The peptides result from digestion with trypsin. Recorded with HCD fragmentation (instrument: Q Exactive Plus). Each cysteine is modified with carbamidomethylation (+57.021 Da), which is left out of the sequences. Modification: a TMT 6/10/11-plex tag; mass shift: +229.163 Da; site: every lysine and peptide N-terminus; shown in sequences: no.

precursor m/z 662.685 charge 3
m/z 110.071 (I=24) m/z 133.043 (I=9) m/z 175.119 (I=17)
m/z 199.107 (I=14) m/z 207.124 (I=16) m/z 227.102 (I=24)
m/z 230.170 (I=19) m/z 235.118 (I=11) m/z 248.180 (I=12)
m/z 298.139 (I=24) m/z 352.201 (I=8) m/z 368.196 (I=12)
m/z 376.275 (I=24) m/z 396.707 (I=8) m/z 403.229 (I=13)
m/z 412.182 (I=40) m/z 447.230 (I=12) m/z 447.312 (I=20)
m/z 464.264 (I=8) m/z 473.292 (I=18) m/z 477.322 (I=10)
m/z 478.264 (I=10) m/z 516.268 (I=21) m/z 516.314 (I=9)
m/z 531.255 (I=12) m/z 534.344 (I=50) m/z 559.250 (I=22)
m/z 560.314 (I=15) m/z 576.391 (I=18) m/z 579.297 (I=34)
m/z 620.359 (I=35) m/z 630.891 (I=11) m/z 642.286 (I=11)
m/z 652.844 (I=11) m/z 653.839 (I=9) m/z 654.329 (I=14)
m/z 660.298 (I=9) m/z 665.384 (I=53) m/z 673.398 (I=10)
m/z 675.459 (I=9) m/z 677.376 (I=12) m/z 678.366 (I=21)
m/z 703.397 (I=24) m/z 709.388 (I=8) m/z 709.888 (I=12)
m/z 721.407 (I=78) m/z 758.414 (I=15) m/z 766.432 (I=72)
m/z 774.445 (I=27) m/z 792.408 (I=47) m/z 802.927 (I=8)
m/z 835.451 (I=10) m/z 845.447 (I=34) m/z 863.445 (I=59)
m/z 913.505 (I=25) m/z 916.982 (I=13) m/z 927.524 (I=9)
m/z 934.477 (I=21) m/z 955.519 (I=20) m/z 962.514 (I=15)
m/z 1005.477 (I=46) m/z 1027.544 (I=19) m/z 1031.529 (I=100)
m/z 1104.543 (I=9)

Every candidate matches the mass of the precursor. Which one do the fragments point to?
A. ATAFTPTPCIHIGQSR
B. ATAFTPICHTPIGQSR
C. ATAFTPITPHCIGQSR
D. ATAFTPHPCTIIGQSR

Answer: D
Per candidate, the matched b and y ions number 6 for A, 7 for B, 6 for C and 13 for D.

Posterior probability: 99%
Fragment ions:
110.07 immonium H
133.04 immonium C(cam)
175.12 y1
230.17 cleaved tag
447.23 y4
473.29 b3
478.26 b7^2
516.27 y9^2
560.31 y5
620.36 b4
673.40 y6
703.40 b5-H2O
721.41 b5
774.45 y7
927.52 a7
934.48 y8
955.52 b7
1031.53 y9